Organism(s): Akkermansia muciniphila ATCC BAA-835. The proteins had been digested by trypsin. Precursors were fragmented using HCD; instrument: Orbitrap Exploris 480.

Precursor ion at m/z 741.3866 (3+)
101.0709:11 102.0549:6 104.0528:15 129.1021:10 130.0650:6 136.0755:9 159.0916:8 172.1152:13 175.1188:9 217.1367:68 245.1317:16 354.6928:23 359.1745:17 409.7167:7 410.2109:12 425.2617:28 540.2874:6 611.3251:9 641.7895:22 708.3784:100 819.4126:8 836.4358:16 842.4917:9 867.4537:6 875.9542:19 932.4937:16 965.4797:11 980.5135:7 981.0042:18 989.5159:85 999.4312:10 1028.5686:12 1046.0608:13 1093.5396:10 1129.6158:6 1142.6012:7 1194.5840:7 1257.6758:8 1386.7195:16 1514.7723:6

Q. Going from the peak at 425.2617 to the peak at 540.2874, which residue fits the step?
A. A residue mass of 115.0269, that of aspartate (D), matches the observed gap of 115.0257.

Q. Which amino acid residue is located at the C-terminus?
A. That is arginine (R).

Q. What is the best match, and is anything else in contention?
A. MINITRLWTGAEQPADHLR, probability 99%

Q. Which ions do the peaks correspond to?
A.
ion	m/z
immonium Q	101.0709
immonium E	102.0549
immonium M	104.0528
immonium W	159.0916
y1	175.1188
a2	217.1367
b2	245.1317
y6++	354.6928
b3	359.1745
y7-H2O++	409.7167
y7-NH3++	410.2109
y3	425.2617
y4	540.2874
y5	611.3251
y6	708.3784
y7-NH3	819.4126
y7	836.4358
b7	842.4917
y15++	875.9542
y16++	932.4937
y8	965.4797
y17-H2O++	980.5135
y17-NH3++	981.0042
y17++	989.5159
b8	1028.5686
y18++	1046.0608
y10	1093.5396
b9	1129.6158
y11	1194.5840
b11	1257.6758
b12	1386.7195
b13	1514.7723

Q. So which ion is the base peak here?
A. At m/z 708.3784 the ion is y6, which denotes the last 6 residues (PADHLR), charge 1+.

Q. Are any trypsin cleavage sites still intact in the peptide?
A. Total missed: 1 (after R6).

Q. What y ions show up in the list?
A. y1, y3, y4, y5, y6, y7, y8, y10, y11, y15, y16, y17 and y18.

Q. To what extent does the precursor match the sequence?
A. The calculated m/z comes out at 741.3881, for an error of -2.1 ppm.